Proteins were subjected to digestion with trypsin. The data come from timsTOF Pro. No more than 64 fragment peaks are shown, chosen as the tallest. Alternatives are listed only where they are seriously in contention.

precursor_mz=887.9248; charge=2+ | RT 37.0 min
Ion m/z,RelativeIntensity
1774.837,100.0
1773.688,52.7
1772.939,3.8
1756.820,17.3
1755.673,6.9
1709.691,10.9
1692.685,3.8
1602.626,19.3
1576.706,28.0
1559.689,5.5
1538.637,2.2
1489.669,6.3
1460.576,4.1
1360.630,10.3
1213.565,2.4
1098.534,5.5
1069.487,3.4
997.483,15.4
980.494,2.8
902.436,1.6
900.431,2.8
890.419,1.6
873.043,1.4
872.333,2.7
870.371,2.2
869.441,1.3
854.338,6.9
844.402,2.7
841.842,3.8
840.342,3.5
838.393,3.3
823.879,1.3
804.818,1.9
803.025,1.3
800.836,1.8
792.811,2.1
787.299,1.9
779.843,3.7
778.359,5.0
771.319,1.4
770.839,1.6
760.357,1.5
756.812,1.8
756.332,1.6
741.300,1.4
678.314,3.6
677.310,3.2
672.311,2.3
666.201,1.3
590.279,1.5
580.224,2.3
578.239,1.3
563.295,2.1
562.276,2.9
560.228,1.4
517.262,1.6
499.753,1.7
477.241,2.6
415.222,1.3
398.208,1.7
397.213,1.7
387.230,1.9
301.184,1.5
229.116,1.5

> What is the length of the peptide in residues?
Residues: 16.

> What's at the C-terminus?
K (lysine).

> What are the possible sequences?
VVSEFDTPGHTQSWGK, probability 99%

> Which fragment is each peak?
prec (1774.837), y14 (1576.706), y9 (997.483), y12 (1360.630), y13 (1489.669), y14-NH3 (1559.689), y10 (1098.534), b7 (778.359), y14-H2O 2+ (779.843), b10 (1069.487), y15 2+ (838.393), b6 (677.310), y8 (900.431), y4 (477.241), y11 (1213.565), y12-NH3 2+ (672.311), b4-H2O (397.213), b7-H2O (760.357), b4 (415.222)

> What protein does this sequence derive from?
Beta-hexosaminidase (GSONMT00072811001, A0A060VX36, Oncorhynchus mykiss), residues 271 to 286; the same sequence is also encoded elsewhere (other genes: 3).

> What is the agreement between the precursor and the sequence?
We calculate m/z 887.9234, so the error is +1.6 ppm.

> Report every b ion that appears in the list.
b4, b6, b7 and b10.